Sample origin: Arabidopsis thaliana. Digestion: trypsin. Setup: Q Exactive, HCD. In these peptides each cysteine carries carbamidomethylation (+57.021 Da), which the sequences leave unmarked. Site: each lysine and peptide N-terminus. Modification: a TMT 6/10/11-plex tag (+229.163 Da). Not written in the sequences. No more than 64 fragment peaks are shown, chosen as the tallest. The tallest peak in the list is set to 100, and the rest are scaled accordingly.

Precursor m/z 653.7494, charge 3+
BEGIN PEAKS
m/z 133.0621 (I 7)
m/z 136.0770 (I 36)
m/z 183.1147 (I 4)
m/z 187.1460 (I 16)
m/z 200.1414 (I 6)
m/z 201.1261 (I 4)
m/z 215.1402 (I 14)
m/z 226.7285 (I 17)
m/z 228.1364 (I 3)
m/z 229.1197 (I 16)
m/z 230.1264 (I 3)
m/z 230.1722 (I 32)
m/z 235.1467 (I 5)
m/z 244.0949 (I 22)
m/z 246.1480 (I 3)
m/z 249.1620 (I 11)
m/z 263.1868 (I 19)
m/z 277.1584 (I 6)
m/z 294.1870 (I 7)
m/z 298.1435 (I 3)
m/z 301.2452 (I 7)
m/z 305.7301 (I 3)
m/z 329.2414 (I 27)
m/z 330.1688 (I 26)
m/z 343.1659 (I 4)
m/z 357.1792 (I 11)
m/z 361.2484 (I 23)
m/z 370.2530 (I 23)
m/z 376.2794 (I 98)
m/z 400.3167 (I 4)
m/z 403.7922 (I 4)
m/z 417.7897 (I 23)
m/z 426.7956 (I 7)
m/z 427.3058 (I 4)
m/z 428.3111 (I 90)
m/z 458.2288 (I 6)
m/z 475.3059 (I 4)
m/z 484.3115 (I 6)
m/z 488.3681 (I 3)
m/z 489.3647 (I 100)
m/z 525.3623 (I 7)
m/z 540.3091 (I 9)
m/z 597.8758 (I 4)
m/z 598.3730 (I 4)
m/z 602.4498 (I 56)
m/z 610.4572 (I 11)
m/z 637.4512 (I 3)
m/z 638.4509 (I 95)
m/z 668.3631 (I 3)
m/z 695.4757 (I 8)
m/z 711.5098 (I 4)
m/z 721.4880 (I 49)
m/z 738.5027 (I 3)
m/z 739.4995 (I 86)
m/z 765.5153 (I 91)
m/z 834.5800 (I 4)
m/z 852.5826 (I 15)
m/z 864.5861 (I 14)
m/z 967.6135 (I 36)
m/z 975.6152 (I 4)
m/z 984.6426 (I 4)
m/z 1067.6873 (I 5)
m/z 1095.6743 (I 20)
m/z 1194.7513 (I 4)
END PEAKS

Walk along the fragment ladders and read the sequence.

The precursor ion at m/z 653.7494 carries charge 3+, so its neutral mass is 1958.226 Da.

The y series goes from the C-terminus, and its starting value is water plus a proton (19.018):
y1 376.2794: +357.2616 = K(+229.16)
y2 489.3647: +113.0853 = L/I
y3 602.4498: +113.0851 = L/I
y4 765.5153: +163.0655 = Y
y5 864.5861: +99.0708 = V
Remaining mass between the last y ion and MH+: 1094.65 = a gap of unknown composition

Starting from a proton (1.007), the b series reads from the N-terminus:
b1 329.2414: +328.2341 = V with the terminal +229.16
b2 428.3111: +99.0697 = V
b3 525.3623: +97.0512 = P
b4 638.4509: +113.0886 = L/I
b5 739.4995: +101.0486 = T
b6 852.5826: +113.0831 = L/I
b7 967.6135: +115.0309 = D
b8 1095.6743: +128.0608 = Q
b9 1194.7513: +99.0770 = V

The peptide assignment is VVPITLDQVYLLK, for which the calculated mass is 1958.222 Da. Note that the steps do not separate L from I.

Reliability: probable, 90%
Fragment ions: 136.0770 = imm. Y | 187.1460 = int. IT-CO | 200.1414 = int. QV-CO | 201.1261 = int. LD-CO | 215.1402 = int. IT | 228.1364 = int. QV | 229.1197 = int. LD | 230.1264 = int. LD M+1 | 230.1722 = intact tag | 244.0949 = int. DQ | 249.1620 = int. YL-CO | 277.1584 = int. YL | 301.2452 = a1+ | 329.2414 = b1+ | 330.1688 = int. TLD | 343.1659 = int. DQV | 357.1792 = int. LDQ | 376.2794 = y1+ | 400.3167 = a2+ | 428.3111 = b2+ | 458.2288 = int. TLDQ | 489.3647 = y2+ | 525.3623 = b3+ | 540.3091 = int. PITLD | 602.4498 = y3+ | 610.4572 = a4+ | 638.4509 = b4+ | 668.3631 = int. PITLDQ | 711.5098 = a5+ | 721.4880 = b5-H2O+ | 739.4995 = b5+ | 765.5153 = y4+ | 834.5800 = b6-H2O+ | 852.5826 = b6+ | 864.5861 = y5+ | 967.6135 = b7+ | 975.6152 = y6-NH3+ | 1067.6873 = a8+ | 1095.6743 = b8+ | 1194.7513 = b9+